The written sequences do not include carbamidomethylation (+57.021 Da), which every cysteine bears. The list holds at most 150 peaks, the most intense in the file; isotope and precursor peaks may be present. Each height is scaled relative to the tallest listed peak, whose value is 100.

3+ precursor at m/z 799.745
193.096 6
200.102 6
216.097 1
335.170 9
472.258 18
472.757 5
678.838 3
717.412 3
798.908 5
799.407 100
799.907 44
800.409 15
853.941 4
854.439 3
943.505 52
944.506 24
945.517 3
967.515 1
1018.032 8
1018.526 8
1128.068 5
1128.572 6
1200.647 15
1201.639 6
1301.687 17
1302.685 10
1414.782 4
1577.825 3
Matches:
#1 AAGYTNIEYLTGSLPEAELKEK (tentative, 50%)
#2 AAGYTNIEYLTGSIPEAELKEK (tentative, 50%)
I/L variants: identical fragment masses.
What each peak is under the best match: y8 = 943.51, y8 iso1 = 944.51, y8(2+) = 472.26, y12 = 1301.69, y11 = 1200.65, y12 iso1 = 1302.69, y18(2+) = 1018.03, y18(2+) iso1 = 1018.53, b3 = 200.10, y20(2+) iso1 = 1128.57, y8(2+) iso1 = 472.76, y20(2+) = 1128.07, y15(2+) = 853.94, y13 = 1414.78, y8 iso2 = 945.52, y6 = 717.41, y15(2+) iso1 = 854.44, y14 = 1577.83, y17(2+) = 967.52, internal-TN = 216.10

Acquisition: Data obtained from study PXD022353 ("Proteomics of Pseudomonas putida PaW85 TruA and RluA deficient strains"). The material is from Pseudomonas putida KT2440. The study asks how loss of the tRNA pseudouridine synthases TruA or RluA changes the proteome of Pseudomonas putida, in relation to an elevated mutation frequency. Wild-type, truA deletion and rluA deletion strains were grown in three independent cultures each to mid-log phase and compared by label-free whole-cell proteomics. Conditions of this sample: strain: PaW85 (KT2440 isogenic); material: whole cells; genotype: wild type; medium: M9 glucose + casamino acids; time: mid-log phase. The sample was digested using trypsin. Data were collected on LTQ Orbitrap XL.